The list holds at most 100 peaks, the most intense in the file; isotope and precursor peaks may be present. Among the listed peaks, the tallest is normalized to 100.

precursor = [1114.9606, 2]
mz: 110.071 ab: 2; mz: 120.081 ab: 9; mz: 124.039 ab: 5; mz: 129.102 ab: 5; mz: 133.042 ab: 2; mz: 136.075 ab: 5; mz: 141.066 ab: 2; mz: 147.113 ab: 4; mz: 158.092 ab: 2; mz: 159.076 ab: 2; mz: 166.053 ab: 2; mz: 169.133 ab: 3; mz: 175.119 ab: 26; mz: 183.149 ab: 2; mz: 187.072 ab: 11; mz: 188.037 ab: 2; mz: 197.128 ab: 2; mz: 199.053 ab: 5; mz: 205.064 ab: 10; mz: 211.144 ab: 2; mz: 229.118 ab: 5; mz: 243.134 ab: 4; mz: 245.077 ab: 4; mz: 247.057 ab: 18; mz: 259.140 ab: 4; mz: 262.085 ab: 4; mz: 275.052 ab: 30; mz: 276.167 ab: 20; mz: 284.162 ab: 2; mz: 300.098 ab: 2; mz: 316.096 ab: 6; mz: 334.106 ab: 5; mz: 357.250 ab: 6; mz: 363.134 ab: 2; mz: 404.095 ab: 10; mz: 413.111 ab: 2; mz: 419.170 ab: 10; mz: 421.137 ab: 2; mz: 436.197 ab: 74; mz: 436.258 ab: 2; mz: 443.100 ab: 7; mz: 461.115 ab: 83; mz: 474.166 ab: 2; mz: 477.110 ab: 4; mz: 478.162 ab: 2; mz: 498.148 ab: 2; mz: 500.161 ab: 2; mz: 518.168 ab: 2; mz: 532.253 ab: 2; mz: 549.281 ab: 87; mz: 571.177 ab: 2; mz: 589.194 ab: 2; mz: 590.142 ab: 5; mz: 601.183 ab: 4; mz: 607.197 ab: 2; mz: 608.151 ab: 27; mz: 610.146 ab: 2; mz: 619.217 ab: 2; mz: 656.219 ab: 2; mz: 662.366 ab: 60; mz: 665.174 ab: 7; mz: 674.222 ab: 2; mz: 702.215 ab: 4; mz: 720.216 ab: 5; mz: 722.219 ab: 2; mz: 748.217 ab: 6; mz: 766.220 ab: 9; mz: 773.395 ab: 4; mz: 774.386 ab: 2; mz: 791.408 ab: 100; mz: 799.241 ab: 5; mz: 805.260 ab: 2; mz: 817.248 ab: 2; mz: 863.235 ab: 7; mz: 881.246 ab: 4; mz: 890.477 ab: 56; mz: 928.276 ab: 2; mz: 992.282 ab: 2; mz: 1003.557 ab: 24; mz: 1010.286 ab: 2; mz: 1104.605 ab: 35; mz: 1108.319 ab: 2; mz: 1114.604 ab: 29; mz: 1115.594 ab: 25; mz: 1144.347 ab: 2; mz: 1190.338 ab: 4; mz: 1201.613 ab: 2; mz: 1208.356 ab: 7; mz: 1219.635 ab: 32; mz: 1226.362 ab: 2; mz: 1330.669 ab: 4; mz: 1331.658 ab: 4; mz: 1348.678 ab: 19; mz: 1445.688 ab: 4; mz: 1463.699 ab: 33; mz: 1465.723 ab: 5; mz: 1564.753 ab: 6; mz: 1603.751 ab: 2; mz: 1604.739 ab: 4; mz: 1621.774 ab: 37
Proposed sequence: C(pyrocam)MEGM(ox)GTDEDTLVEILC(cam)TR
Reliability: more likely than not
Annotated peaks: y6 = 791.41, y4 = 549.28, b4 = 461.12, y3 = 436.20, y5 = 662.37, y7 = 890.48, y14 = 1621.77, y9 = 1104.61, y12 = 1463.70, y10 = 1219.64, b2 = 275.05, b5 = 608.15, y1 = 175.12, y8 = 1003.56, y2 = 276.17, y11 = 1348.68, a2 = 247.06, internal-EG = 187.07, b3 = 404.10, internal-GM(ox) = 205.06, y3-NH3 = 419.17, b7 = 766.22, b4-H2O = 443.10, b6 = 665.17, b8-H2O = 863.24, b11-H2O = 1208.36, internal-EGM(ox)-H2O = 316.10, y13 = 1564.75, b7-H2O = 748.22, internal-EGM(ox) = 334.11, b5-H2O = 590.14, internal-VE = 229.12, internal-C(cam)T = 262.09, y2-NH3 = 259.14, y11-H2O = 1330.67, y6-H2O = 773.40, b8 = 881.25, internal-EI = 243.13, internal-DE = 245.08, y12-H2O = 1445.69, y14-NH3 = 1604.74, b9-H2O = 992.28, y4-NH3 = 532.25, b8-CH4SO = 817.25, y1-NH3 = 158.09, internal-GT = 159.08, y14-H2O = 1603.75, internal-M(ox)GTD = 421.14, b11 = 1226.36, internal-GM(ox)GT = 363.13, y6-NH3 = 774.39, b9 = 1010.29, internal-GT-H2O = 141.07, Imm-C(cam) = 133.04

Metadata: The study covers Spodoptera frugiperda and Trichoplusia ni. The sample: strain: Sf21; material: cells; extract: tryptic peptides, high pH reversed-phase prefractionated; method: MaxQuant Andromeda peak list, HCD FTMS. For digestion, trypsin was used. Fragment peaks have been charge-reduced to 1+ wherever their charge could be determined.